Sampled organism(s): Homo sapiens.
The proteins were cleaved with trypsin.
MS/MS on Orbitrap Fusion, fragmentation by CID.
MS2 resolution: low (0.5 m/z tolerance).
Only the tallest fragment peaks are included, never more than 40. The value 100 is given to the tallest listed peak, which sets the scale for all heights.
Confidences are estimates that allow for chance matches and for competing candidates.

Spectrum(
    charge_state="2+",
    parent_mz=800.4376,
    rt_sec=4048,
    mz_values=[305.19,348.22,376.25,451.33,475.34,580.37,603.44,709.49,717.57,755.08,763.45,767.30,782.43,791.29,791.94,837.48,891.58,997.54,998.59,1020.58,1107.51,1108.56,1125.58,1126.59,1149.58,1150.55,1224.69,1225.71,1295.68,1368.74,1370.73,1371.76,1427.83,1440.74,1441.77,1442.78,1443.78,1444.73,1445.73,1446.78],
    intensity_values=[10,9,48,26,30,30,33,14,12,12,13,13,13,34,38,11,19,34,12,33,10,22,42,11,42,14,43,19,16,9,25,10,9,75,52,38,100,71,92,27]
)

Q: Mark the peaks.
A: 376.25 [b1]; 1224.69 [y7]; 1125.58 [y6]; 1149.58 [b7]; 791.29 [prec-H2O^2+]; 997.54 [y5]; 1020.58 [b6]; 603.44 [b3]; 475.34 [b2]; 580.37 [y2]; 451.33 [y1]; 1108.56 [y6-NH3]; 1225.71 [y7 13C]; 891.58 [b5]; 709.49 [y3]; 1150.55 [b7 13C]; 763.45 [b4]; 998.59 [y5 13C]; 1126.59 [y6 13C]; 837.48 [y4]; 1107.51 [y6-H2O]; 348.22 [a1]

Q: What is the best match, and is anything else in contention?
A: {"(tmtpro)-AVQC(cam)QEEK(tmtpro)": "99%"}

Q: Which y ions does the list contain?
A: y1, y2, y3, y4, y5, y6 and y7.

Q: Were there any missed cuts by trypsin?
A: The peptide contains none.